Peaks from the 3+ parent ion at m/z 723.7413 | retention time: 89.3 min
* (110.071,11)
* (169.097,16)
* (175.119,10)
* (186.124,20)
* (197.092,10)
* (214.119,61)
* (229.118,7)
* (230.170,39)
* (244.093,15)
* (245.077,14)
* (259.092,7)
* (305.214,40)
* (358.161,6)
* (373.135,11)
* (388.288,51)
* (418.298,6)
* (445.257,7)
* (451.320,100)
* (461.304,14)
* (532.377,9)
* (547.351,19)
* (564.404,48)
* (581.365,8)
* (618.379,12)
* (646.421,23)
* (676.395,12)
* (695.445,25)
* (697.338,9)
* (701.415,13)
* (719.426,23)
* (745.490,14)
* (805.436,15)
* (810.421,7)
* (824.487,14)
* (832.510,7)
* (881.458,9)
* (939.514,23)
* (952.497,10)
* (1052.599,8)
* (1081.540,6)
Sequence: VNVK[+304.2071]NEEIDEMIK[+304.2071]
Confidence: 99%
Modifications: a TMTpro tag on K4 and a TMTpro tag on K13
Chemical formula: C82[13C]14H163N19[15N]4O30S
Calculated monoisotopic mass: 2168.2008 Da
Error: +0.6 ppm
Share of listed intensity explained: 66%
Bond coverage: 8 of 12
Protein: Myosin regulatory light chain 2, ventricular/cardiac muscle isoform (MYL2, P10916)
Residues the ladder does not order: V1-N2, V3-K4, N5-E7
Interpreted peaks:
* (110.071,11) unassigned
* (169.097,16) unassigned
* (175.119,10) unassigned
* (186.124,20) a2
* (197.092,10) b2-17
* (214.119,61) b2
* (229.118,7) internal-ID
* (230.170,39) unassigned
* (244.093,15) internal-NE
* (245.077,14) internal-DE
* (259.092,7) internal-EE
* (305.214,40) whole tag
* (358.161,6) internal-EID
* (373.135,11) internal-NEE
* (388.288,51) unassigned
* (418.298,6) unassigned
* (445.257,7) unassigned
* (451.320,100) y1
* (461.304,14) unassigned
* (532.377,9) internal-VK[+304.2071]
* (547.351,19) internal-K[+304.2071]N
* (564.404,48) y2
* (581.365,8) unassigned
* (618.379,12) unassigned
* (646.421,23) internal-NVK[+304.2071]
* (676.395,12) internal-K[+304.2071]NE
* (695.445,25) y3
* (697.338,9) unassigned
* (701.415,13) unassigned
* (719.426,23) unassigned
* (745.490,14) b4
* (805.436,15) internal-K[+304.2071]NEE
* (810.421,7) unassigned
* (824.487,14) y4
* (832.510,7) unassigned
* (881.458,9) unassigned
* (939.514,23) y5
* (952.497,10) unassigned
* (1052.599,8) y6
* (1081.540,6) unassigned

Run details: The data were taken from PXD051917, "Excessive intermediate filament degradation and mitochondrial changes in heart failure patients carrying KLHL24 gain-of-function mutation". Organism of origin: Homo sapiens. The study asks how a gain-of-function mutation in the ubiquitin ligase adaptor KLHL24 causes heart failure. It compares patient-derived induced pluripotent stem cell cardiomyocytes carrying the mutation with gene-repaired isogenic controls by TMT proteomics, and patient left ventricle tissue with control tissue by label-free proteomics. Enzyme: trypsin. Acquired on Orbitrap Exploris 480 with HCD.